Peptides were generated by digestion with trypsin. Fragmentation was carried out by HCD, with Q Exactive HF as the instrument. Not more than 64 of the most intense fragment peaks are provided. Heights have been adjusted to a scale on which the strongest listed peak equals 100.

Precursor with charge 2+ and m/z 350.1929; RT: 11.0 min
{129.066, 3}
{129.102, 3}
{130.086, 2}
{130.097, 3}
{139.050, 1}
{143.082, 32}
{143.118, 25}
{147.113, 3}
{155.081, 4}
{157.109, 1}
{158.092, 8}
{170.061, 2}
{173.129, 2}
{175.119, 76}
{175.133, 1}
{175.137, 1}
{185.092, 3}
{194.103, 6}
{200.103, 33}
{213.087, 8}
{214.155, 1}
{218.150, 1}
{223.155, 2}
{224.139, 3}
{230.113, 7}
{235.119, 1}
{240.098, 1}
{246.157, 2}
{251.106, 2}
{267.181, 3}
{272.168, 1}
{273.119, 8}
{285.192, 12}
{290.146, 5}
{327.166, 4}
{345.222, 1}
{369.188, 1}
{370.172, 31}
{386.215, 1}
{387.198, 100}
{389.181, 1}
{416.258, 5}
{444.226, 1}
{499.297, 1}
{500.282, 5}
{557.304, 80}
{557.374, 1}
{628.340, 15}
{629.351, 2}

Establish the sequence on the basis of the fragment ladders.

The precursor, m/z 350.1929 with charge state 2+, has neutral mass 698.371 Da.

y ladder, read from the C-terminal end, beginning with water plus a proton (19.018):
y1 147.113: +128.095 = K
y2 218.150: +71.037 = A
y? 500.282: +282.132 = residues left unassigned
y? 557.304: +57.022 = G
y? 628.340: +71.036 = A
How far from the last y ion to MH+? 71.04 = A

Starting from a proton (1.007), the b series reads from the N-terminus:
b2 143.082: +142.075 = a gap consistent with A + A
b3 200.103: +57.021 = G

Reading, N- to C-terminus: AAG(282.132 Da)AK (unresolved stretches are given as masses).

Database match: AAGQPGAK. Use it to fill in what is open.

QPG accounts for the 282.132 gap (calc. 282.133).
The whole peptide comes to 698.371 Da, against 698.371 measured.

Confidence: 95%
Ions assigned:
147.113 y1
218.150 y2
500.282 y5
557.304 y6
628.340 y7
143.082 b2
200.103 b3
129.102 y1-H2O
130.086 y1-NH3